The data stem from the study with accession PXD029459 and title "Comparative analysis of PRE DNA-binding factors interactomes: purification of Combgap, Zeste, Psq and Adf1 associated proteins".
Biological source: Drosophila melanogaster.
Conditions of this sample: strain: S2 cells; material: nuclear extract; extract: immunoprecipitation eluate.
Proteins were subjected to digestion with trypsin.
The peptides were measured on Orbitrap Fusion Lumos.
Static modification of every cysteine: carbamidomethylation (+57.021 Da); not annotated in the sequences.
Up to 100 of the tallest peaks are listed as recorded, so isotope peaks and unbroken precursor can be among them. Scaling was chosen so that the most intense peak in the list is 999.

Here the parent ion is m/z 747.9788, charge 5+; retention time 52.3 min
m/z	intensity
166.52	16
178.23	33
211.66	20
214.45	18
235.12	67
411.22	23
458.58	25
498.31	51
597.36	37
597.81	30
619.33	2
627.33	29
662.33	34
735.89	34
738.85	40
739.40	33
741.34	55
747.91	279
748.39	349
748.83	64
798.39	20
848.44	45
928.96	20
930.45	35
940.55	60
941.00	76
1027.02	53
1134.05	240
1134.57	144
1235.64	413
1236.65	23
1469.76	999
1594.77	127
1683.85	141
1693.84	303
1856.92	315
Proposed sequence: RVEIVSDEEDATHIVYPVVDPHPDEYARPIFK 90%
Mods: none
Elemental formula: C169H255N43O53
Monoisotopic mass: 3734.8580 Da
Precursor error: -0.1 ppm
Bonds covered: 8 of 31
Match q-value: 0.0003
From protein: Brahma associated protein 155 kDa (mor, Q9VF03)
Observed mass: 3734.858 Da
Annotation: 1469.76 y12, 1235.64 y10, 1856.92 b16, 1693.84 b15, 1134.05 b20(2+), 1683.85 y14, 1594.77 b14, 235.12 internal PH, 741.34 b13(2+), 1027.02 b18(2+), 498.31 b4, 627.33 y16(3+), 411.22 internal PVVD, 1236.65 y10 13C, 928.96 b16(2+)